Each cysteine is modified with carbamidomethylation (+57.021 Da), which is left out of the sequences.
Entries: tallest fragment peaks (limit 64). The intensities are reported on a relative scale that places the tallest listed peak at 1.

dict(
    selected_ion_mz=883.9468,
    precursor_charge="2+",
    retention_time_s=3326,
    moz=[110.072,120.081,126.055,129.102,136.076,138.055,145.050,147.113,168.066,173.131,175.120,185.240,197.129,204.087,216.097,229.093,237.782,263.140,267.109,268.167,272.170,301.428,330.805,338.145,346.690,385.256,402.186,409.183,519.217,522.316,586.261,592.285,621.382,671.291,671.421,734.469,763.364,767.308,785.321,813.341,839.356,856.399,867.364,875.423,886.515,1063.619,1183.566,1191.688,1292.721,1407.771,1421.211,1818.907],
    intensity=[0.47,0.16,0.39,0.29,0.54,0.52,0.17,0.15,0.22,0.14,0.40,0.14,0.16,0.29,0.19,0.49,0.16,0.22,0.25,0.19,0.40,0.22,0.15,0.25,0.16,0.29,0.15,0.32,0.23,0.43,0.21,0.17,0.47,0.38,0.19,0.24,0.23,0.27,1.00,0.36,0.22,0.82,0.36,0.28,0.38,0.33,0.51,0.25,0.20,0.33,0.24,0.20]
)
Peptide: NNMDTQTDIIVHLPR
Confidence in the match: confident
Calculated mass: 1765.8781 Da | Precursor mass error: +0.5 ppm | Matched intensity: 27% | From protein: Leukocyte elastase inhibitor isoform X1 (serpinb1, A0AC58I2K6) | Location: 262-276 | Order not fixed by the main ion series: T7-I9
Ions assigned:
mz,ion
229.093,b2
110.072,imm H
621.382,y5
522.316,y4
272.170,y2
175.120,y1
1407.771,y12
1063.619,y9
385.256,y3
1191.688,y10
734.469,y6
1292.721,y11

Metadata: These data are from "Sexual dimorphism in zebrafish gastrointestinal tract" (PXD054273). The sample material stems from Danio rerio. Sample conditions: material: gastrointestinal tract. Protein digestion was performed with trypsin. Mass spectrometer: Q Exactive HF. Fragmentation method: HCD.